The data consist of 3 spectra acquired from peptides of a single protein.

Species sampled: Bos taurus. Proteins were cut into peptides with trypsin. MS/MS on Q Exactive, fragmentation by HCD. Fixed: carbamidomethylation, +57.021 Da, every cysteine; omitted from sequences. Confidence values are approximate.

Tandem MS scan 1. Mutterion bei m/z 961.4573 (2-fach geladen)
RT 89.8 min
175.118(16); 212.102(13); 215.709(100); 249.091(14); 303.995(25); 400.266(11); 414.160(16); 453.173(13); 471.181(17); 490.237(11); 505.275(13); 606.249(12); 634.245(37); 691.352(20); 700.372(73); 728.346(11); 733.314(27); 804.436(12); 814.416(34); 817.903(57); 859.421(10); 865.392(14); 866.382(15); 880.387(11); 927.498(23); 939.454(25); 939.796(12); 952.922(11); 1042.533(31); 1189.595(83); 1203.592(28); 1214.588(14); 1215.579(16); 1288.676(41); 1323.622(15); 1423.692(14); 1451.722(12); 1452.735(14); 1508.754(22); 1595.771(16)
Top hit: DPNSGYVFDLNPLNNSR, probability 0.99
What each peak is:
* 175.118 = y1
* 212.102 = internal-PN
* 414.160 = b4
* 453.173 = b5-H2O
* 471.181 = b5
* 490.237 = y4
* 606.249 = a6
* 634.245 = b6
* 700.372 = y6
* 733.314 = b7
* 814.416 = y7
* 880.387 = b8
* 927.498 = y8
* 1042.533 = y9
* 1189.595 = y10
* 1288.676 = y11
* 1451.722 = y12
* 1452.735 = y12 isotope
* 1508.754 = y13
* 1595.771 = y14

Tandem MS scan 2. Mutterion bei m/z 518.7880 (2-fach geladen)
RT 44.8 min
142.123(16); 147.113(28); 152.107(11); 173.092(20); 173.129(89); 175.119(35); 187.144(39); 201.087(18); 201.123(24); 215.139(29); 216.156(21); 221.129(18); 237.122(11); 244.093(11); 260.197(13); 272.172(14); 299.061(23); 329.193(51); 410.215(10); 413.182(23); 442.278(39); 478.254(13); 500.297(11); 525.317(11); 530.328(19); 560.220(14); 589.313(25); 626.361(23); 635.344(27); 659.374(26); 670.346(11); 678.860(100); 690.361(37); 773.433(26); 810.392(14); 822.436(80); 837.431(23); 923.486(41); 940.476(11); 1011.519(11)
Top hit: LTYENGVLK, probability 0.99
What each peak is:
* 147.113 = y1
* 187.144 = a2
* 215.139 = b2
* 260.197 = y2
* 530.328 = y5
* 659.374 = y6
* 822.436 = y7
* 923.486 = y8

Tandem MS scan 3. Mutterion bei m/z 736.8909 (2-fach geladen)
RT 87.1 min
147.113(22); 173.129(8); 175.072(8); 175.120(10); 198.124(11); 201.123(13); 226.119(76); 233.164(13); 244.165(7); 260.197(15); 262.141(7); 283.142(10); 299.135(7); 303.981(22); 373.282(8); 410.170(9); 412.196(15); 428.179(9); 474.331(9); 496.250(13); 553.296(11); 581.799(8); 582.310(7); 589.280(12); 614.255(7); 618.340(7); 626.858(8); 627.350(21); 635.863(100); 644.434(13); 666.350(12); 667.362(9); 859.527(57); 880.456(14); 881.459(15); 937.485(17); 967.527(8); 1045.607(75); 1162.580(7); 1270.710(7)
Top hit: DSPQWSQGLTLLK, probability 0.99
What each peak is:
* 147.113 = y1
* 175.072 = a2
* 198.124 = internal-PQ-CO
* 226.119 = internal-PQ
* 260.197 = y2
* 373.282 = y3
* 410.170 = b4-H2O
* 412.196 = internal-PQW
* 428.179 = b4
* 474.331 = y4
* 614.255 = b5
* 626.858 = y11-H2O++
* 627.350 = y11-NH3++
* 635.863 = y11++
* 644.434 = y6
* 859.527 = y8
* 1045.607 = y9
* 1270.710 = y11

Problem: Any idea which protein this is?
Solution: Cation-independent mannose-6-phosphate receptor (IGF2R, P08169).